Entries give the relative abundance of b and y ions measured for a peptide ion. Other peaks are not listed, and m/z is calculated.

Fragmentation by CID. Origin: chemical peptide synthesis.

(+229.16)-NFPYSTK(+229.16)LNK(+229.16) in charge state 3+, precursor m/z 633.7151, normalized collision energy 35
344.213	23	b1
376.276	9	y1
480.834	7	y4 2+
490.319	13	y2
491.282	28	b2
531.358	10	y5 2+
574.874	12	y6 2+
588.334	1	b3
603.403	15	y3
648.871	15	b7 2+
656.405	4	y7 2+
704.932	100	y8 2+
751.398	5	b4
762.435	16	b9 2+
778.466	36	y9 2+
838.430	3	b5
939.477	1	b6
960.661	1	y4
1061.708	1	y5
1148.740	2	y6
1409.819	1	b8

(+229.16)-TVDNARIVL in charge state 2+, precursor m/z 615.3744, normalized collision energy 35
231.170	3	y2
331.218	9	b1
430.286	11	b2
443.751	63	b6 2+
500.355	26	y4
545.313	100	b3
549.827	60	b8 2+
571.393	4	y5
659.356	13	b4
685.436	96	y6
730.393	10	b5
800.462	9	y7
899.531	13	y8

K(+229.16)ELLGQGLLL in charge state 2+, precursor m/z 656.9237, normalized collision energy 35
245.186	2	y2
415.292	2	y4
449.782	1	b6 2+
487.308	3	b2
534.834	46	b8 2+
543.350	2	y5
591.376	100	b9 2+
600.372	24	y6
713.456	9	y7
770.497	2	b5
826.540	2	y8
898.556	6	b6
955.577	2	b7
1068.661	5	b8

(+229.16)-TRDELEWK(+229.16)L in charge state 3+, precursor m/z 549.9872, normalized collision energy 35
244.163	6	b2 2+
301.677	58	b3 2+
331.218	3	b1
366.198	58	b4 2+
422.740	18	b5 2+
487.319	100	b2
489.360	47	y2
580.301	13	b7 2+
581.321	10	y7 2+
602.346	6	b3
659.372	3	y8 2+
675.439	71	y3
731.389	3	b4
758.930	5	b8 2+
804.482	18	y4
844.473	3	b5
917.566	19	y5
973.515	11	b6
1046.608	11	y6
1159.594	3	b7
1161.635	3	y7